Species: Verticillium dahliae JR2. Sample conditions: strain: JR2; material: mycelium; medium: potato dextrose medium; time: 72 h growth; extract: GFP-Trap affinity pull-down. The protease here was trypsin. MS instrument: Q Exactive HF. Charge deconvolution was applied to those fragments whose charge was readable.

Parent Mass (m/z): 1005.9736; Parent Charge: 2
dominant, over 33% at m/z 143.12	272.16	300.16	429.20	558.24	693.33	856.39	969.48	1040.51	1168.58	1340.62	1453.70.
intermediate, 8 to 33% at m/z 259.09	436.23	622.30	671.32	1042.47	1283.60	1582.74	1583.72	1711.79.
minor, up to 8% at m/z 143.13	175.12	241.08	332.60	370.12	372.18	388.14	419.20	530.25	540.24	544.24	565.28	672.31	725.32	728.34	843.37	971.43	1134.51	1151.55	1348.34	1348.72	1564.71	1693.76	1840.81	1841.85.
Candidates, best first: {"[+57.0215]-IEEELGDQAIYAGENFR": "moderate, 75%", "IE[+57.0215]EELGDQAIYAGENFR": "very weak, 10%"}
Protein's organism: Verticillium dahliae | Precursor neutral mass: 2009.933 Da
Fragment annotation for the first candidate:
ion	m/z
a1	143.12
y1	175.12
EE-H2O internal	241.08
EE internal	259.09
a2	272.16
b2	300.16
EEE-H2O internal	370.12
EEL internal	372.18
EEE internal	388.14
y3-NH3	419.20
b3	429.20
y3	436.23
a4	530.25
b4-H2O	540.24
b4	558.24
y4	565.28
y5	622.30
b5	671.32
y6	693.33
b6	728.34
b7	843.37
y7	856.39
y8	969.48
b8	971.43
y9	1040.51
b9	1042.47
y10-NH3	1151.55
y10	1168.58
y11	1283.60
y12	1340.62
y13	1453.70
y14	1582.74
y15-H2O	1693.76
y15	1711.79
y16	1840.81